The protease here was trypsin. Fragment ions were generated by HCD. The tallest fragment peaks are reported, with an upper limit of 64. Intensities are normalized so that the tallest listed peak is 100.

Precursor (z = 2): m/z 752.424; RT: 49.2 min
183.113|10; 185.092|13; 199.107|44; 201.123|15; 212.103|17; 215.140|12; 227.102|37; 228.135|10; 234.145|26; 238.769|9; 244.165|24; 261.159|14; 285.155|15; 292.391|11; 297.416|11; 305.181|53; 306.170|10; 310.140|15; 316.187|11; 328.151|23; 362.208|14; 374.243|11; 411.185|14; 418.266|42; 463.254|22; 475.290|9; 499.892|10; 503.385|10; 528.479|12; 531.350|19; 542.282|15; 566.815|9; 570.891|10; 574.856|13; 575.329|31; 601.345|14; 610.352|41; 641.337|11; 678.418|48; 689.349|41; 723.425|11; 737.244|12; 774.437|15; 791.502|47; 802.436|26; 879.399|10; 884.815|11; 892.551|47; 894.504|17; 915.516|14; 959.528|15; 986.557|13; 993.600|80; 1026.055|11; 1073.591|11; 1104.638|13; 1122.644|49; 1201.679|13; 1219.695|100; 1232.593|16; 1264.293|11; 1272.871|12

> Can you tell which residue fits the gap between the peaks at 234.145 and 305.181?
Observed 71.036, residue mass 71.037, matched to alanine (A).

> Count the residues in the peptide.
Residue count: 14.

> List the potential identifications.
GLNPETTLFIIASK [0.99]

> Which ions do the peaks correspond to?
234.145: y2; 305.181: y3; 418.266: y4; 531.350: y5; 678.418: y6; 791.502: y7; 892.551: y8; 993.600: y9; 1122.644: y10; 1219.695: y11; 610.352: y11++; 285.155: b3; 1104.638: y10-H2O; 1201.679: y11-H2O; 601.345: y11-H2O++; 199.107: int. PE-CO; 212.103: int. NP; 215.140: int. TL; 227.102: int. PE; 228.135: int. LN; 261.159: int. LF; 310.140: int. PET-H2O; 316.187: int. TTL; 328.151: int. PET; 362.208: int. TLF; 374.243: int. LFI; 463.254: int. TTLF; 475.290: int. TLFI; 542.282: int. PETTL; 689.349: int. PETTLF